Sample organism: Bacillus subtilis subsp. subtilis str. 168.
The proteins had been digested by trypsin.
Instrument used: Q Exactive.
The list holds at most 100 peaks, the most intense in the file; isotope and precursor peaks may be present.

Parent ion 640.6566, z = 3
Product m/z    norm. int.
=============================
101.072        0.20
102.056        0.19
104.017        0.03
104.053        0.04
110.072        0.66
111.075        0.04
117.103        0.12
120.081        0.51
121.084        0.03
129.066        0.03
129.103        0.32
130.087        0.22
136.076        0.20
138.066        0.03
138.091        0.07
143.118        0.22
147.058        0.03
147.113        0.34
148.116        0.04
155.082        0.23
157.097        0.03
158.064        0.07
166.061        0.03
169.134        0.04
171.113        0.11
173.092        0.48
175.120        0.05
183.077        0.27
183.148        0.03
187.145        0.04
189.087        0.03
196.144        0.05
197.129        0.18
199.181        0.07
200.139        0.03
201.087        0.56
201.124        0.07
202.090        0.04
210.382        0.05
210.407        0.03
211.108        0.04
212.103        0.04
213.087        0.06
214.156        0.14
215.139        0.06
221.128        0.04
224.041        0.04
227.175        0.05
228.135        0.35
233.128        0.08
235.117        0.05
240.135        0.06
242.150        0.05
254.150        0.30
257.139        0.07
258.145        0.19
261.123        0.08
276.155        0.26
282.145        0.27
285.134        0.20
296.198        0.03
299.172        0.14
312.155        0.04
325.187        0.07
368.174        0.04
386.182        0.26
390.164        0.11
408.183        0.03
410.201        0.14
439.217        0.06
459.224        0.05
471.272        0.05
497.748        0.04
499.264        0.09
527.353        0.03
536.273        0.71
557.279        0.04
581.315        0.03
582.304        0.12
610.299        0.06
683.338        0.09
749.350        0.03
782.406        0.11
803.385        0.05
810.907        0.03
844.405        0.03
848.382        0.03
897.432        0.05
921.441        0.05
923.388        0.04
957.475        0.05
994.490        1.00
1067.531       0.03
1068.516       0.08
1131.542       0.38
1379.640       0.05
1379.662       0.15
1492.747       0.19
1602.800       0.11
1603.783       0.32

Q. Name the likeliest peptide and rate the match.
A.
* EAVQITFHPDVFPYEK	almost certain, 99%

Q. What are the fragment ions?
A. 101.072 Imm-Q, 102.056 a1, 110.072 Imm-H, 111.075 Imm-H isotope, 120.081 Imm-F, 121.084 Imm-F isotope, 129.103 y1-H2O, 130.087 y1-NH3, 136.076 Imm-Y, 143.118 int. AV-CO, 147.113 y1, 148.116 y1 isotope, 171.113 int. AV, 173.092 a2, 183.077 b2-H2O, 187.145 int. IT-CO, 197.129 int. IT-H2O, 200.139 int. VQ-CO, 201.087 b2, 202.090 b2 isotope, 211.108 y3-H2O 2+, 213.087 int. PD, 214.156 int. QI-CO, 215.139 int. IT, 228.135 int. VQ, 233.128 int. PY-CO, 235.117 int. HP, 242.150 int. QI, 257.139 int. FH-CO, 258.145 y2-H2O, 261.123 int. PY, 276.155 y2, 282.145 b3-H2O, 285.134 int. FH, 299.172 int. AVQ, 312.155 int. PDV, 368.174 int. TFH-H2O, 386.182 int. TFH, 390.164 int. PYE, 410.201 b4-H2O, 439.217 y3, 459.224 int. PDVF, 497.748 y8 2+, 499.264 int. ITFH, 536.273 y4, 557.279 y9-H2O 2+, 683.338 y5, 782.406 y6, 810.907 y13 2+, 897.432 y7, 994.490 y8, 1131.542 y9, 1379.662 y11, 1492.747 y12, 1602.800 y13-H2O, 1603.783 y13-NH3

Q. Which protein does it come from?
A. Peptide methionine sulfoxide reductase MsrA (msrA, P54154), residues 57 to 72.

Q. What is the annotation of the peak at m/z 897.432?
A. m/z 897.432 corresponds to y7, i.e. the last 7 residues (DVFPYEK), charge 1+.

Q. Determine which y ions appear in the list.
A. y1, y2, y3, y4, y5, y6, y7, y8, y9, y11, y12 and y13.